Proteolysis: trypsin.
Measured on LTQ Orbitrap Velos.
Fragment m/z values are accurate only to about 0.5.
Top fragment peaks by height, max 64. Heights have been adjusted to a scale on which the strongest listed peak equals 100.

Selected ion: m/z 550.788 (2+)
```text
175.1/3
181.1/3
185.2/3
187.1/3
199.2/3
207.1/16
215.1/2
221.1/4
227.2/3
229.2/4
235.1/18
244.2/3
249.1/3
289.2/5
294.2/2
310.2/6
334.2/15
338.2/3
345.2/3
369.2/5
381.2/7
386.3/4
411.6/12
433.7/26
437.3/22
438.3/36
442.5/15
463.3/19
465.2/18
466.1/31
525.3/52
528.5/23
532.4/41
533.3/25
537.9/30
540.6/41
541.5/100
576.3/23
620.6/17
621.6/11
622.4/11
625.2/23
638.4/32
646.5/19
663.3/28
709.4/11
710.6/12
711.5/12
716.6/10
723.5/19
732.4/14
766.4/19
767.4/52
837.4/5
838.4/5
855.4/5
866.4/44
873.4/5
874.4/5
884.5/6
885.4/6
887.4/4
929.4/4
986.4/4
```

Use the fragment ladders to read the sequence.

The precursor, m/z 550.788 with charge state 2+, has neutral mass 1099.561 Da.

y ladder, read from the C-terminal end, beginning with water plus a proton (19.018):
y ion 181.1: +162.1 = residues left unassigned
y ion 310.2: +129.1 = E
y ion 381.2: +71.0 = A
y ion 438.3: +57.1 = G
y ion 525.3: +87.0 = S
y ion 638.4: +113.1 = L/I
y ion 767.4: +129.0 = E
y ion 866.4: +99.0 = V
From the last y ion to the whole peptide (MH+): 234.2 = a gap (could be A + Y, or F + S, or H + P, or M(+15.99) + S, in either order)

b ladder from the N-terminus, baseline proton = 1.007:
b2 235.1: +234.1 = a gap (could be A + Y, or F + S, or H + P, or M(+15.99) + S, in either order)
b3 334.2: +99.1 = V
b4 463.3: +129.1 = E
b5 576.3: +113.0 = L/I
b6 663.3: +87.0 = S

Putting the steps together: (234.1 Da)VELSGAE(162.1 Da). This is not a full sequence. Any L could be I.

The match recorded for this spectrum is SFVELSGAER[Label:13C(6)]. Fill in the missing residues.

234.1 = SF (calculated 234.100)
162.1 = R[Label:13C(6)] (calculated 162.121)
Total: 1099.561 Da calculated, 1099.561 Da from the precursor.

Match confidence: near certain
Fragment ions:
y1: 181.1
y2: 310.2
y3: 381.2
y4: 438.3
y5: 525.3
y6: 638.4
y7: 767.4
y8: 866.4
y8++: 433.7
b2: 235.1
b3: 334.2
b4: 463.3
b5: 576.3
b6: 663.3
a2: 207.1
p-H2O++: 541.5